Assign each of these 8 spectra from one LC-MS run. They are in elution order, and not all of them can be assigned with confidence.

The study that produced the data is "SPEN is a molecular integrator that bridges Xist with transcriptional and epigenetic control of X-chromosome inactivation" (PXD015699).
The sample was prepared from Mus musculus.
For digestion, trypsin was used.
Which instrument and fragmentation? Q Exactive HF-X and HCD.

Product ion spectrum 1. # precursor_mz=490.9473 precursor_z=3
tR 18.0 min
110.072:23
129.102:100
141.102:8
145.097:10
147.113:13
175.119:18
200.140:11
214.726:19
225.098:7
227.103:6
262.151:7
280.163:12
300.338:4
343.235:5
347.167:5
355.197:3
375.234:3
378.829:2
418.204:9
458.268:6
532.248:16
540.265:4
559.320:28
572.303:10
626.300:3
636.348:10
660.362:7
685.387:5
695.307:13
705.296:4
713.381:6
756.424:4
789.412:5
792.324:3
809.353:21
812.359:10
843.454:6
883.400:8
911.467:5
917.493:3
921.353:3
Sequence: AKKPEKETPSSIR
Reliability: 0.99
PTMs: none
Species: Mus musculus
Peak assignments:
110.072:23 "n/a"
129.102:100 "n/a"
141.102:8 "n/a"
145.097:10 "n/a"
147.113:13 "n/a"
175.119:18 "y1"
200.140:11 "b2"
214.726:19 "n/a"
225.098:7 "n/a"
227.103:6 "n/a"
262.151:7 "n/a"
280.163:12 "y5^2"
300.338:4 "n/a"
343.235:5 "n/a"
347.167:5 "n/a"
355.197:3 "KPE internal"
375.234:3 "y3"
378.829:2 "n/a"
418.204:9 "n/a"
458.268:6 "n/a"
532.248:16 "n/a"
540.265:4 "n/a"
559.320:28 "y5"
572.303:10 "y10^2"
626.300:3 "n/a"
636.348:10 "y11^2"
660.362:7 "y6"
685.387:5 "n/a"
695.307:13 "n/a"
705.296:4 "n/a"
713.381:6 "n/a"
756.424:4 "n/a"
789.412:5 "y7"
792.324:3 "n/a"
809.353:21 "n/a"
812.359:10 "n/a"
843.454:6 "n/a"
883.400:8 "n/a"
911.467:5 "n/a"
917.493:3 "y8"
921.353:3 "n/a"

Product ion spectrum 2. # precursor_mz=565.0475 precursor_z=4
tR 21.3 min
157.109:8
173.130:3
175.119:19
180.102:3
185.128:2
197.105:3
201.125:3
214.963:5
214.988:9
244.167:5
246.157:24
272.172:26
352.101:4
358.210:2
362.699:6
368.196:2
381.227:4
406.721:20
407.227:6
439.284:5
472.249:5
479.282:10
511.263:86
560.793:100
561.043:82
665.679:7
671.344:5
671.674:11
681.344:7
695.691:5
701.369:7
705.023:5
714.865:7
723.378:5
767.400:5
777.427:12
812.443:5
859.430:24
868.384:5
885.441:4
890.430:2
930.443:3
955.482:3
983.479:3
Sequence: RAPADGRGPPARGGEPSRPEAR
Reliability: 0.90
PTMs: none
Species: Mus musculus
Peak assignments:
157.109:8 "y1-H2O"
173.130:3 "n/a"
175.119:19 "y1"
180.102:3 "n/a"
185.128:2 "n/a"
197.105:3 "n/a"
201.125:3 "n/a"
214.963:5 "n/a"
214.988:9 "n/a"
244.167:5 "n/a"
246.157:24 "y2"
272.172:26 "n/a"
352.101:4 "n/a"
358.210:2 "n/a"
362.699:6 "b7^2"
368.196:2 "n/a"
381.227:4 "n/a"
406.721:20 "y7^2"
407.227:6 "n/a"
439.284:5 "n/a"
472.249:5 "y4"
479.282:10 "n/a"
511.263:86 "b5"
560.793:100 "parent-NH3^4"
561.043:82 "parent-NH3^4 M+1"
665.679:7 "n/a"
671.344:5 "b20^3"
671.674:11 "n/a"
681.344:7 "y13-H2O^2"
695.691:5 "n/a"
701.369:7 "n/a"
705.023:5 "n/a"
714.865:7 "b15-NH3^2"
723.378:5 "b15^2"
767.400:5 "y15^2"
777.427:12 "n/a"
812.443:5 "y7"
859.430:24 "n/a"
868.384:5 "n/a"
885.441:4 "n/a"
890.430:2 "n/a"
930.443:3 "n/a"
955.482:3 "n/a"
983.479:3 "n/a"

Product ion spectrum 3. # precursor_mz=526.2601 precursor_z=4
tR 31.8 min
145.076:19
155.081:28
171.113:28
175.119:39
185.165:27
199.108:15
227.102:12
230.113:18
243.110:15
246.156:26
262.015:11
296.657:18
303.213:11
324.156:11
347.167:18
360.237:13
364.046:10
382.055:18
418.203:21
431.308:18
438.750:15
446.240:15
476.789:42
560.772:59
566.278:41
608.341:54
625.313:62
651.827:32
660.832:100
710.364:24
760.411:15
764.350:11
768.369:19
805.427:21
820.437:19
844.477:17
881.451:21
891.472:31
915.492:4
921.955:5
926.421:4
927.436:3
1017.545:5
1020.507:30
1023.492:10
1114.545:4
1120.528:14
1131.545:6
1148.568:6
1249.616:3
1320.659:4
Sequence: SGPPEGGTVATQEAEMEKRK
Reliability: 0.90
PTMs: none
Species: Mus musculus
Peak assignments:
145.076:19 "n/a"
155.081:28 "n/a"
171.113:28 "n/a"
175.119:39 "n/a"
185.165:27 "n/a"
199.108:15 "n/a"
227.102:12 "n/a"
230.113:18 "n/a"
243.110:15 "n/a"
246.156:26 "n/a"
262.015:11 "n/a"
296.657:18 "n/a"
303.213:11 "y2"
324.156:11 "PPE internal"
347.167:18 "n/a"
360.237:13 "n/a"
364.046:10 "n/a"
382.055:18 "n/a"
418.203:21 "n/a"
431.308:18 "y3"
438.750:15 "n/a"
446.240:15 "y7^2"
476.789:42 "n/a"
560.772:59 "n/a"
566.278:41 "y9-NH3^2"
608.341:54 "n/a"
625.313:62 "y10^2"
651.827:32 "y11-H2O^2"
660.832:100 "y11^2"
710.364:24 "y12^2"
760.411:15 "n/a"
764.350:11 "b9-H2O"
768.369:19 "n/a"
805.427:21 "n/a"
820.437:19 "y6"
844.477:17 "n/a"
881.451:21 "n/a"
891.472:31 "y7"
915.492:4 "n/a"
921.955:5 "y17-H2O^2"
926.421:4 "n/a"
927.436:3 "n/a"
1017.545:5 "n/a"
1020.507:30 "y8"
1023.492:10 "n/a"
1114.545:4 "n/a"
1120.528:14 "n/a"
1131.545:6 "y9-NH3"
1148.568:6 "y9"
1249.616:3 "y10"
1320.659:4 "y11"

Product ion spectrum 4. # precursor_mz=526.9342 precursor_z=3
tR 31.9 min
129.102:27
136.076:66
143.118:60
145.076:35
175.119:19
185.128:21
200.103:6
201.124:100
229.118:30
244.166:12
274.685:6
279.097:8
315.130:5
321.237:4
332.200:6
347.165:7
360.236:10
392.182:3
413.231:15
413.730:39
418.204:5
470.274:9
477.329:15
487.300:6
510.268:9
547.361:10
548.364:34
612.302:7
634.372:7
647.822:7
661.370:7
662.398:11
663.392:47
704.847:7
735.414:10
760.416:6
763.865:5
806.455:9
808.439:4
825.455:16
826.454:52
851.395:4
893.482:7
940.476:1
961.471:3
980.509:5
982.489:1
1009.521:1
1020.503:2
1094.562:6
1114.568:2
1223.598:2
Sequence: GLNAENSSATFSRPK
Reliability: 0.99
PTMs: none
Species: Mus musculus
Peak assignments:
129.102:27 "y1-H2O"
136.076:66 "n/a"
143.118:60 "a2"
145.076:35 "n/a"
175.119:19 "n/a"
185.128:21 "n/a"
200.103:6 "n/a"
201.124:100 "n/a"
229.118:30 "n/a"
244.166:12 "y2"
274.685:6 "n/a"
279.097:8 "n/a"
315.130:5 "n/a"
321.237:4 "n/a"
332.200:6 "n/a"
347.165:7 "n/a"
360.236:10 "n/a"
392.182:3 "n/a"
413.231:15 "n/a"
413.730:39 "n/a"
418.204:5 "n/a"
470.274:9 "y4-NH3"
477.329:15 "n/a"
487.300:6 "y4"
510.268:9 "n/a"
547.361:10 "n/a"
548.364:34 "n/a"
612.302:7 "y11^2"
634.372:7 "y5"
647.822:7 "y12^2"
661.370:7 "n/a"
662.398:11 "n/a"
663.392:47 "n/a"
704.847:7 "y13^2"
735.414:10 "y6"
760.416:6 "n/a"
763.865:5 "n/a"
806.455:9 "y7"
808.439:4 "n/a"
825.455:16 "n/a"
826.454:52 "n/a"
851.395:4 "n/a"
893.482:7 "y8"
940.476:1 "n/a"
961.471:3 "n/a"
980.509:5 "y9"
982.489:1 "n/a"
1009.521:1 "n/a"
1020.503:2 "n/a"
1094.562:6 "y10"
1114.568:2 "n/a"
1223.598:2 "y11"

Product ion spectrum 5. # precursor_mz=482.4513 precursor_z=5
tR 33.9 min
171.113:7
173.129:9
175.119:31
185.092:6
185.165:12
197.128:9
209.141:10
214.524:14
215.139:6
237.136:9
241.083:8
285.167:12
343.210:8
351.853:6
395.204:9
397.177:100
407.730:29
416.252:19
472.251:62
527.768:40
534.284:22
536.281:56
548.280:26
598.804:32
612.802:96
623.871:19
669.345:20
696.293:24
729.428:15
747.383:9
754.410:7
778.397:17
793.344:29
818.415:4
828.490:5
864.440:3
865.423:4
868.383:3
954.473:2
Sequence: RQEEGERPIELQEERPSAVR
Reliability: 0.90
PTMs: none
Species: Mus musculus
Peak assignments:
171.113:7 "AV internal"
173.129:9 "n/a"
175.119:31 "y1"
185.092:6 "PS internal"
185.165:12 "n/a"
197.128:9 "n/a"
209.141:10 "n/a"
214.524:14 "n/a"
215.139:6 "n/a"
237.136:9 "n/a"
241.083:8 "n/a"
285.167:12 "b2"
343.210:8 "y6^2"
351.853:6 "n/a"
395.204:9 "n/a"
397.177:100 "n/a"
407.730:29 "y7^2"
416.252:19 "n/a"
472.251:62 "y8^2"
527.768:40 "y9-NH3^2"
534.284:22 "n/a"
536.281:56 "y9^2"
548.280:26 "b9^2"
598.804:32 "n/a"
612.802:96 "b10^2"
623.871:19 "n/a"
669.345:20 "b11^2"
696.293:24 "n/a"
729.428:15 "n/a"
747.383:9 "n/a"
754.410:7 "n/a"
778.397:17 "n/a"
793.344:29 "n/a"
818.415:4 "n/a"
828.490:5 "n/a"
864.440:3 "n/a"
865.423:4 "n/a"
868.383:3 "b7-NH3"
954.473:2 "n/a"

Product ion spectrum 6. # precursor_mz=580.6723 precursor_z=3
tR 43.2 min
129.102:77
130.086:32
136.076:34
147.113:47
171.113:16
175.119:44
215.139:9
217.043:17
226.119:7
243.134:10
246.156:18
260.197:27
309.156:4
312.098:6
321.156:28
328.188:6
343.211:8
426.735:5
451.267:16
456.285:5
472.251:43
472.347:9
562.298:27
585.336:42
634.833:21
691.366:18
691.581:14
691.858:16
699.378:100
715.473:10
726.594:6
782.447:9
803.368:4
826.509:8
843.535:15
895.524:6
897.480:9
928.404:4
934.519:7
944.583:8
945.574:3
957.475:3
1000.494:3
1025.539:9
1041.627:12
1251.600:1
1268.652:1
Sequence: RSVELNPTQKDLVLK
Reliability: 0.99
PTMs: none
Species: Mus musculus
Peak assignments:
129.102:77 "y1-H2O"
130.086:32 "y1-NH3"
136.076:34 "n/a"
147.113:47 "y1"
171.113:16 "n/a"
175.119:44 "n/a"
215.139:9 "EL-CO internal"
217.043:17 "n/a"
226.119:7 "n/a"
243.134:10 "EL internal"
246.156:18 "n/a"
260.197:27 "y2"
309.156:4 "n/a"
312.098:6 "n/a"
321.156:28 "n/a"
328.188:6 "DLV internal"
343.211:8 "b3"
426.735:5 "n/a"
451.267:16 "n/a"
456.285:5 "KDLV internal"
472.251:43 "b4"
472.347:9 "y4"
562.298:27 "n/a"
585.336:42 "b5"
634.833:21 "b11^2"
691.366:18 "b12^2"
691.581:14 "n/a"
691.858:16 "n/a"
699.378:100 "b6"
715.473:10 "y6"
726.594:6 "n/a"
782.447:9 "n/a"
803.368:4 "n/a"
826.509:8 "y7-NH3"
843.535:15 "y7"
895.524:6 "n/a"
897.480:9 "b8"
928.404:4 "n/a"
934.519:7 "n/a"
944.583:8 "y8"
945.574:3 "n/a"
957.475:3 "n/a"
1000.494:3 "n/a"
1025.539:9 "b9"
1041.627:12 "y9"
1251.600:1 "n/a"
1268.652:1 "b11"

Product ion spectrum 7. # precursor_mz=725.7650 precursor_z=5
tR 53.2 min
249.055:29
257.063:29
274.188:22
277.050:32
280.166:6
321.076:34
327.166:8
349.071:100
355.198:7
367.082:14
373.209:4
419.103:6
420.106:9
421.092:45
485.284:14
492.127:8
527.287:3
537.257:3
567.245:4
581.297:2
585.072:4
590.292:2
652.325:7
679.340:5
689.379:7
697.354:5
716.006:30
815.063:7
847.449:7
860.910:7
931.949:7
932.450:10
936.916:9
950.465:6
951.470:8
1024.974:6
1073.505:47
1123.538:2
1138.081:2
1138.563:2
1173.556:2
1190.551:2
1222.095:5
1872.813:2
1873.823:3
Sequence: TLSALPQTPTTAPTVPGEGSADTEDRKPTASGTDVR
Reliability: 0.60
Peak assignments:
249.055:29 "n/a"
257.063:29 "n/a"
274.188:22 "y2"
277.050:32 "n/a"
280.166:6 "n/a"
321.076:34 "n/a"
327.166:8 "PQT internal"
349.071:100 "n/a"
355.198:7 "b4-H2O"
367.082:14 "n/a"
373.209:4 "b4"
419.103:6 "n/a"
420.106:9 "n/a"
421.092:45 "n/a"
485.284:14 "n/a"
492.127:8 "n/a"
527.287:3 "n/a"
537.257:3 "n/a"
567.245:4 "n/a"
581.297:2 "PTVPGE internal"
585.072:4 "n/a"
590.292:2 "n/a"
652.325:7 "n/a"
679.340:5 "n/a"
689.379:7 "n/a"
697.354:5 "n/a"
716.006:30 "y21^3"
815.063:7 "y24^3"
847.449:7 "n/a"
860.910:7 "n/a"
931.949:7 "y18^2"
932.450:10 "y18^2 M+1"
936.916:9 "n/a"
950.465:6 "n/a"
951.470:8 "n/a"
1024.974:6 "y20^2"
1073.505:47 "y21^2"
1123.538:2 "n/a"
1138.081:2 "n/a"
1138.563:2 "n/a"
1173.556:2 "y23^2"
1190.551:2 "n/a"
1222.095:5 "y24^2"
1872.813:2 "n/a"
1873.823:3 "n/a"

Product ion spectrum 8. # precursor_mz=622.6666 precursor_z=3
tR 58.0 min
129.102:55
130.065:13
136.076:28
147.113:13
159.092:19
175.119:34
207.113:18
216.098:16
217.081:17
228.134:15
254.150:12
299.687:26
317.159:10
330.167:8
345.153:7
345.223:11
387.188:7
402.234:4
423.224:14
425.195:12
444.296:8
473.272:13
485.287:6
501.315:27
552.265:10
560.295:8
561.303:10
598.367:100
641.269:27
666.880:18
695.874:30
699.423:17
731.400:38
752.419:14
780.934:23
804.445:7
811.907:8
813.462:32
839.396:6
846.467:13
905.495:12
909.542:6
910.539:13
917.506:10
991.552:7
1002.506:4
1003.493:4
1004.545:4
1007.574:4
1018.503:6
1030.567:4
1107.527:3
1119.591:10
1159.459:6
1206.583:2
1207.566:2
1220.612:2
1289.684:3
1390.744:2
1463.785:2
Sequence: AGSFITGIDVTSKEAIEK
Reliability: 0.90
PTMs: none
Species: Mus musculus
Peak assignments:
129.102:55 "y1-H2O"
130.065:13 "n/a"
136.076:28 "n/a"
147.113:13 "y1"
159.092:19 "n/a"
175.119:34 "n/a"
207.113:18 "n/a"
216.098:16 "b3"
217.081:17 "n/a"
228.134:15 "n/a"
254.150:12 "n/a"
299.687:26 "n/a"
317.159:10 "n/a"
330.167:8 "n/a"
345.153:7 "b4-H2O"
345.223:11 "n/a"
387.188:7 "n/a"
402.234:4 "n/a"
423.224:14 "n/a"
425.195:12 "n/a"
444.296:8 "n/a"
473.272:13 "n/a"
485.287:6 "n/a"
501.315:27 "n/a"
552.265:10 "n/a"
560.295:8 "y10^2"
561.303:10 "n/a"
598.367:100 "n/a"
641.269:27 "n/a"
666.880:18 "n/a"
695.874:30 "y13^2"
699.423:17 "n/a"
731.400:38 "n/a"
752.419:14 "y14^2"
780.934:23 "n/a"
804.445:7 "y7"
811.907:8 "n/a"
813.462:32 "n/a"
839.396:6 "n/a"
846.467:13 "n/a"
905.495:12 "y8"
909.542:6 "n/a"
910.539:13 "n/a"
917.506:10 "n/a"
991.552:7 "n/a"
1002.506:4 "n/a"
1003.493:4 "n/a"
1004.545:4 "n/a"
1007.574:4 "n/a"
1018.503:6 "n/a"
1030.567:4 "n/a"
1107.527:3 "n/a"
1119.591:10 "y10"
1159.459:6 "n/a"
1206.583:2 "n/a"
1207.566:2 "n/a"
1220.612:2 "n/a"
1289.684:3 "y12"
1390.744:2 "y13"
1463.785:2 "n/a"
Another precursor seems to contribute: KLLSKEPNPPIDEVINTPGVVAR, 4+, precursor 622.36. Ions: y1 175.119, y3 345.223, y4 444.296, y5 501.315, y6 598.367, y8 813.462, b8 910.539